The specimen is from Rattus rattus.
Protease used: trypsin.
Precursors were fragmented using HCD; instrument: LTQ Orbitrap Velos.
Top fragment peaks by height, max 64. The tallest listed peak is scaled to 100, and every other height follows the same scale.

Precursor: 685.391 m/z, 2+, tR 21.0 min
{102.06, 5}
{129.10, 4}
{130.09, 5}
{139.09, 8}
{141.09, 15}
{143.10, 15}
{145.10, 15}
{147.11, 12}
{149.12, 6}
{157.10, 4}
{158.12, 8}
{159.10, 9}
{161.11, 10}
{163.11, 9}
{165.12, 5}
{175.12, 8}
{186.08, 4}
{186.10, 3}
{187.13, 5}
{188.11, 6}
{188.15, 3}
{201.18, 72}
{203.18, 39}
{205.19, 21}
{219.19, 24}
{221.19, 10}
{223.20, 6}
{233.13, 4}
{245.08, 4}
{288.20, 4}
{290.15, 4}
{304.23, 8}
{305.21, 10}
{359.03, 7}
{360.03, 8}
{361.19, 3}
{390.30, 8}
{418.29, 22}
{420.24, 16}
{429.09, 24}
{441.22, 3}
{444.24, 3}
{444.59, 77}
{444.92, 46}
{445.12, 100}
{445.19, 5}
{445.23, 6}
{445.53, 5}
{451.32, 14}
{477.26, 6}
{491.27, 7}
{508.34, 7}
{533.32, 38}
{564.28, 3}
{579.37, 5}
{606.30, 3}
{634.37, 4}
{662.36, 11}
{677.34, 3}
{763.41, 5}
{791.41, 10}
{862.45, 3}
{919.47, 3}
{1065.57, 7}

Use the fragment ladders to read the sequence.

Precursor m/z 685.391, charge 2+, neutral mass 1368.767 Da.

y ladder (C-terminus first), start = water + proton (19.018):
y1 451.32: +432.30 = K(+304.21)
y2 508.34: +57.02 = G
y3 579.37: +71.03 = A
Gap between the last y ion and the whole peptide (MH+): 790.40 = an unassigned stretch

b ladder, read from the N-terminal end, beginning with a proton (1.007):
b1 418.29: +417.28 = L/I with the terminal +304.21
b2 533.32: +115.03 = D
b3 662.36: +129.04 = E
b4 791.41: +129.05 = E
b5 862.45: +71.04 = A
b6 919.47: +57.02 = G
Gap between the last b ion and the whole peptide (MH+, less water): 432.29 = K(+304.21)

Result: (itraq8)-LDEEAGK(itraq8), 1368.771 Da (calculated). The ladders do not distinguish L from I.

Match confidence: 99%
Assigned peaks: immonium E = 102.06, tag ion = 305.21, a1 = 390.30, b1 = 418.29, y1 = 451.32, y2 = 508.34, b2 = 533.32, y3 = 579.37, a3 = 634.37, b3 = 662.36, a4 = 763.41, b4 = 791.41, b5 = 862.45, b6 = 919.47